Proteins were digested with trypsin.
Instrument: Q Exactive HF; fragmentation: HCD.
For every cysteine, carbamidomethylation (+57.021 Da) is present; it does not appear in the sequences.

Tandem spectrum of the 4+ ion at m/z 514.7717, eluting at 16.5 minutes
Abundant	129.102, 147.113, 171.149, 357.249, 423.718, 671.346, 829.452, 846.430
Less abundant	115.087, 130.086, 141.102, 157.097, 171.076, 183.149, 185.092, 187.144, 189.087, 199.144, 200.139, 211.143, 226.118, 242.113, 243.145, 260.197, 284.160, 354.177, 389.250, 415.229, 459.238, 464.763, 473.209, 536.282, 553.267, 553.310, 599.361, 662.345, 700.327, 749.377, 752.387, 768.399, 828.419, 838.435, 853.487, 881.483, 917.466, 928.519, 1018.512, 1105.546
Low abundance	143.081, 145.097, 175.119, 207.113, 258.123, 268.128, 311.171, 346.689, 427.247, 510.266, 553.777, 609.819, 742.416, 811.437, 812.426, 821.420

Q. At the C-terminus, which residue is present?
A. Lysine (K)

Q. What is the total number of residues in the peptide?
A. It has 20 residues.

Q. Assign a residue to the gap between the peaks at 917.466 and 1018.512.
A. The residue mass of threonine (T) is 101.048, which matches the gap of 101.046.

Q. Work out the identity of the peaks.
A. 129.102 = y1-H2O; 130.086 = y1-NH3; 147.113 = y1; 200.139 = b2; 242.113 = internal PSG; 354.177 = internal PQQ; 389.250 = y3; 423.718 = y8 2+; 459.238 = y9 2+; 510.266 = p-H2O 4+; 536.282 = b5-NH3; 553.310 = b5; 609.819 = y12 2+; 662.345 = y6; 749.377 = y7; 752.387 = y15 2+; 821.420 = b8-NH3; 828.419 = y8-H2O; 838.435 = b8; 846.430 = y8; 917.466 = y9; 1018.512 = y10; 1105.546 = y11

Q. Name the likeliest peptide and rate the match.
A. AKPQQPSTLSTAPSGSENKK
Posterior probability: 0.99
Another precursor seems to contribute: VVSNRDPLK [z=2] - 199.144 = b2; 260.197 = y2; 357.249 = y3; 671.346 = b6; 742.416 = y6; 768.399 = b7; 829.452 = y7; 881.483 = b8; 928.519 = y8